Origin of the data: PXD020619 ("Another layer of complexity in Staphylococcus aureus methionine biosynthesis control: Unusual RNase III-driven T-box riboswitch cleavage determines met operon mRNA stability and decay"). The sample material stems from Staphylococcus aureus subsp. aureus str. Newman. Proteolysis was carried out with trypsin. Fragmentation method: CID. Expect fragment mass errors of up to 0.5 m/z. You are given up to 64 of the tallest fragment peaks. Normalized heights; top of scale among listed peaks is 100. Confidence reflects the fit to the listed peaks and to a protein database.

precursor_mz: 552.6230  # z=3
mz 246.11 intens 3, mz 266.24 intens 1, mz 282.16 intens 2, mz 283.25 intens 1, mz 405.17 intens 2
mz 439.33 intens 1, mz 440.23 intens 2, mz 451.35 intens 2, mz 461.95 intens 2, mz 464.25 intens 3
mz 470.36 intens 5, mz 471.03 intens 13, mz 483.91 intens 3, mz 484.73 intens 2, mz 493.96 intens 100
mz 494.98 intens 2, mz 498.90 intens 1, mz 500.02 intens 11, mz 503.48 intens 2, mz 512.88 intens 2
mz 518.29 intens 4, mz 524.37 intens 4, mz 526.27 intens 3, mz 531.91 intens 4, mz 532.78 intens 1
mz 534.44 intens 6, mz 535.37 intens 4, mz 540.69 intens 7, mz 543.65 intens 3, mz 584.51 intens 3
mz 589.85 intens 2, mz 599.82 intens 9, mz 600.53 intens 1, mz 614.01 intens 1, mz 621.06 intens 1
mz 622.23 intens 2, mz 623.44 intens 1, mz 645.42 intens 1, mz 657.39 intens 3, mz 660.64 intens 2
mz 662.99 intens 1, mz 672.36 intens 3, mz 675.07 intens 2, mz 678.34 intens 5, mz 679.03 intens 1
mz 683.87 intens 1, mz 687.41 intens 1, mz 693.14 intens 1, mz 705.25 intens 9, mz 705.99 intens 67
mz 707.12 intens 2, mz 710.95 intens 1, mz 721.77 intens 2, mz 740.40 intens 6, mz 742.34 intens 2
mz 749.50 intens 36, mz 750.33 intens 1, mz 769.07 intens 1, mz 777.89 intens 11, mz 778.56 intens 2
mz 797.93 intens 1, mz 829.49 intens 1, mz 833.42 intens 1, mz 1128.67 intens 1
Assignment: TGSPDYLLHFLEQK(+8)
How sure: 99%
Modifications: a heavy SILAC label on K14 | Chemical formula: C70[13C]6H114N16[15N]2O23 | Calculated mass: 1654.8446 Da | Matched intensity: 72% | Observed mass: 1654.847 Da | Stretches of unproven order: L7-H9, F10-K14
Fragment assignments:
y5: 672.36
y8(2+) +LLH: 518.29
y9(2+) +Y: 599.82
y10(2+) +D: 657.39
y11(2+) +P: 705.99
y11(3+): 471.03
y12(2+) +S: 749.50
y12(3+): 500.02
y13(2+) +G: 777.89
b3 +TGS: 246.11
y12-H2O(2+): 740.40
y12-H2O(3+): 493.96
b9-H2O(2+): 483.91
b12-H2O(2+): 678.34
b13-H2O(2+): 742.34